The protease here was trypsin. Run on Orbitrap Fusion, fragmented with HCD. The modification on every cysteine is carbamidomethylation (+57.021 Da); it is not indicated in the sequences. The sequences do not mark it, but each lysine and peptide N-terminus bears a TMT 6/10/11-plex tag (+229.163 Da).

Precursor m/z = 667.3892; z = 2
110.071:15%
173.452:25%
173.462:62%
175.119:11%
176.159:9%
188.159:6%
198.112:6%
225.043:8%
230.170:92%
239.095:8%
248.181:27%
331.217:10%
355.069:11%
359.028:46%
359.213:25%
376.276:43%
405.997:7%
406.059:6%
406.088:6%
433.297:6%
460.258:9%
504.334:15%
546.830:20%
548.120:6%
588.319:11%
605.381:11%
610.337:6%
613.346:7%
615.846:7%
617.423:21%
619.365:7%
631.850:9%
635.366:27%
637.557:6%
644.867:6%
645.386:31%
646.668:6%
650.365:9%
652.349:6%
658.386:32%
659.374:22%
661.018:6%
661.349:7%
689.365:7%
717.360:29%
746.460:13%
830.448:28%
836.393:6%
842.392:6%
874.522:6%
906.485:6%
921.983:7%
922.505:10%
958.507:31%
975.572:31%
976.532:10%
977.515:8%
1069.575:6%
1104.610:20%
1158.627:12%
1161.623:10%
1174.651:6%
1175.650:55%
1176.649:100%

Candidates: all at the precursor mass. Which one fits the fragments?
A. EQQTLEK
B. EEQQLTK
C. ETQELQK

Option C. Matched b and y ions: 4 for A, 4 for B and 12 for C.

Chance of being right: 0.99
Fragment ions: intact tag at 230.170, a(1) at 331.217, b(1) at 359.213, y(1) at 376.276, b(2) at 460.258, y(2) at 504.334, b(3) at 588.319, y(3) at 617.423, prec-H2O^2 at 658.386, a(4) at 689.365, b(4) at 717.360, y(4) at 746.460, b(5) at 830.448, y(5) at 874.522, b(6) at 958.507, y(6) at 975.572